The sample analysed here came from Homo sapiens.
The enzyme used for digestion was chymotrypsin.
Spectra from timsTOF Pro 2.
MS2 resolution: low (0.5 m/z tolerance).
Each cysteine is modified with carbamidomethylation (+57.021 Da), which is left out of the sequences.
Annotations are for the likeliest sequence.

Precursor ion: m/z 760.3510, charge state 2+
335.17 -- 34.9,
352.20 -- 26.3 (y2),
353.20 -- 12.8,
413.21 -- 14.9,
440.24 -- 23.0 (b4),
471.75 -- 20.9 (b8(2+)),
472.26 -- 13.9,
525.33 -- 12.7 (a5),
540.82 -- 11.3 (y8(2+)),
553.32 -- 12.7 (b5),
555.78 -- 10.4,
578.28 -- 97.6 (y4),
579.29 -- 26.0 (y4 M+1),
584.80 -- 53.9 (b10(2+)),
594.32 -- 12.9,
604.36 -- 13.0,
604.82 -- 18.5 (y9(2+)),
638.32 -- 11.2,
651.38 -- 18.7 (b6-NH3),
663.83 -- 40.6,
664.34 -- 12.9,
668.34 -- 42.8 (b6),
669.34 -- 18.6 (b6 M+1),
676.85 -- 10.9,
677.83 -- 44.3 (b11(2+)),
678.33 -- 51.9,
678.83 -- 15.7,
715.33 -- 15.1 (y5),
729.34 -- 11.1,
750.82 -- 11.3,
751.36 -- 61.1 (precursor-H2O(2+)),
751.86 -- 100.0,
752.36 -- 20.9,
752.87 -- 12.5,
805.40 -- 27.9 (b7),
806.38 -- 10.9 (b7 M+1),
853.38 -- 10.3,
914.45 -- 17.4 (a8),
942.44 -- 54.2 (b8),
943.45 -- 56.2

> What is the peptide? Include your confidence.
(pyro)-QAEKLDHHPEWF
Conf.: near certain, 99%

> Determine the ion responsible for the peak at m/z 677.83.
The signal at m/z 677.83 is annotated b11(2+): the first 11 residues (QAEKLDHHPEW), charge 2+.

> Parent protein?
Pterin-4-alpha-carbinolamine dehydratase (PCBD1, P61457), residues 56 to 67.